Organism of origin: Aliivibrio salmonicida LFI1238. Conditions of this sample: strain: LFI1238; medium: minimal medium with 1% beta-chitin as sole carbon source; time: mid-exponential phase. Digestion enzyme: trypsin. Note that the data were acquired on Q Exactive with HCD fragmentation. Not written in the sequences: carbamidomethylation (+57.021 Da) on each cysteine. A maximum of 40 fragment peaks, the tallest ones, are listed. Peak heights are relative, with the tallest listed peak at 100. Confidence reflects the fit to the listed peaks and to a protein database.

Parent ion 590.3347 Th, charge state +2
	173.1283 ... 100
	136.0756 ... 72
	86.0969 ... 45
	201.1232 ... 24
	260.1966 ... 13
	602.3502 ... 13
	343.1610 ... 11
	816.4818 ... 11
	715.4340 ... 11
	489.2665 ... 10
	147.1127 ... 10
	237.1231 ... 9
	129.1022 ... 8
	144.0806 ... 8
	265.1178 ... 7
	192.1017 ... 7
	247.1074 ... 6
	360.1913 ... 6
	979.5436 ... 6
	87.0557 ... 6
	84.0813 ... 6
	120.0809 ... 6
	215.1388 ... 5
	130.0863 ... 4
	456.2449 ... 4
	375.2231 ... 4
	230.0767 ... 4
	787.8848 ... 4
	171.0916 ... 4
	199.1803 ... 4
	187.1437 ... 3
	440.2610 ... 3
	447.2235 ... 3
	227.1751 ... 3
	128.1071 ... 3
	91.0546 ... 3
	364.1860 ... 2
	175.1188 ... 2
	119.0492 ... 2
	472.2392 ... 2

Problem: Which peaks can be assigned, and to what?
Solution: y1 = 147.1127, y2 = 260.1966, y3 = 375.2231, y4 = 489.2665, y5 = 602.3502, y6 = 715.4340, y7 = 816.4818, y8 = 979.5436, b2 = 201.1232, b3 = 364.1860, y1-H2O = 129.1022, y1-NH3 = 130.0863, y4-NH3 = 472.2392, b4-H2O = 447.2235, a2 = 173.1283, TL-CO internal = 187.1437, LI-CO internal = 199.1803, TL internal = 215.1388, LI internal = 227.1751, ND internal = 230.0767, YT-CO internal = 237.1231, YT-H2O internal = 247.1074, YT internal = 265.1178, IND internal = 343.1610, LIND internal = 456.2449, Imm-K-NH3 = 84.0813, Imm-L/I = 86.0969, Imm-N = 87.0557, Imm-Y = 136.0756

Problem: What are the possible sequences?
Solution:
1) SLYTLINDLK (99%)

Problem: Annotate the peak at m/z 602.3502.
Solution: m/z 602.3502 is y5: the last 5 residues (INDLK), charge 1+.

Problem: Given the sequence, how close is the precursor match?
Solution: Using the theoretical m/z of 590.3346, one obtains an error of +0.1 ppm.

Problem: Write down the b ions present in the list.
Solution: b2 and b3.